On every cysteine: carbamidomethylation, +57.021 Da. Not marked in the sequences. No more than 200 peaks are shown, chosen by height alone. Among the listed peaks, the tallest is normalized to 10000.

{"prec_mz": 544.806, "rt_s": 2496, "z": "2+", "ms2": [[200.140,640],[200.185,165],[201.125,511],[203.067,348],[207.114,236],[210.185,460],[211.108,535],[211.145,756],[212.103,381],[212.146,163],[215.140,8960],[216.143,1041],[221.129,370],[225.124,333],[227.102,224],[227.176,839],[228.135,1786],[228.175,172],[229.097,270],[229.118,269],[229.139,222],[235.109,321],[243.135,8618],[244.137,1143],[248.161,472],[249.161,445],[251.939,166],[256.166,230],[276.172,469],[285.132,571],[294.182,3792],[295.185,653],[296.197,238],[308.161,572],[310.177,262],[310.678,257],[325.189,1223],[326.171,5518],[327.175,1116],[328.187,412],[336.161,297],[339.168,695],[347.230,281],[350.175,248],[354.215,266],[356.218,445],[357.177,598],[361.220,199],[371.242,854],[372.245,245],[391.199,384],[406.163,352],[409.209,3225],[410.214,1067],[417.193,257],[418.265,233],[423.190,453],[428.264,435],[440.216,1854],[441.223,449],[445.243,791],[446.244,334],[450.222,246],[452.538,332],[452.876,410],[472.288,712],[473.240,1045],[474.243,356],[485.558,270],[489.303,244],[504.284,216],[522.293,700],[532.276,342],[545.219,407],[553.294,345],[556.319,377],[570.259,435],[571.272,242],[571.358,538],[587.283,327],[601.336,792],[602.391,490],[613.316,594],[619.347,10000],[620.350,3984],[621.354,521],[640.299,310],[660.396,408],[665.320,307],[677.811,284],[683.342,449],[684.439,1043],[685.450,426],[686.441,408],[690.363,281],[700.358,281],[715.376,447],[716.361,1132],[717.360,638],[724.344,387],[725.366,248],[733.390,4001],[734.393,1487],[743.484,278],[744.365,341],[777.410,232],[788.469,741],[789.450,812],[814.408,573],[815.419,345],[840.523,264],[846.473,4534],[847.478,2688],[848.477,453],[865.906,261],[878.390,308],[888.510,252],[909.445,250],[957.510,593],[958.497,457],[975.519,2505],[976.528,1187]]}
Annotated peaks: y2 at 294.182; y3 at 409.209; y4 at 522.293; y5 at 619.347; y5(2+) at 310.177; y6 at 733.390; y7 at 846.473; y8 at 975.519; b2 at 243.135; b3 at 356.218; y2-H2O at 276.172; y3-H2O at 391.199; y4-H2O at 504.284; y5-H2O at 601.336; y6-H2O at 715.376; y6-NH3 at 716.361; y8-H2O at 957.510; y8-NH3 at 958.497; b2-H2O at 225.124; b7-H2O at 777.410; a2 at 215.140; int. IN-CO at 200.140; int. ID-CO at 201.125; int. PI at 211.145; int. NP at 212.103; int. IN at 228.135; int. ID at 229.118; int. INP at 325.189; int. PID at 326.171; int. EIN-H2O at 339.168; int. EIN at 357.177; int. NPID at 440.216; int. PIDF at 473.240; int. PI isotope at 212.146; a2 isotope at 216.143; b2 isotope at 244.137; y2 isotope at 295.185; int. PID isotope at 327.175; y3 isotope at 410.214; int. NPID isotope at 441.223; int. PIDF isotope at 474.243; y5 isotope at 620.350; y5 2nd isotope at 621.354; y6-NH3 isotope at 717.360; y6 isotope at 734.393; y7 isotope at 847.478; y7 2nd isotope at 848.477; y8 isotope at 976.528
Possible sequences:
1. IEINPIDFK (very strong, 99%)
Mods: none
Intensity explained: 75%
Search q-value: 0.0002
Stretches of unproven order: F8-K9

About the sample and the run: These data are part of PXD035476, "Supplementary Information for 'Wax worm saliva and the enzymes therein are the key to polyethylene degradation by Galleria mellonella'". Biological source: Galleria mellonella. Experimental condition: material: saliva; time: larva; medium: beeswax. Digest: trypsin. Data acquired on Q Exactive HF.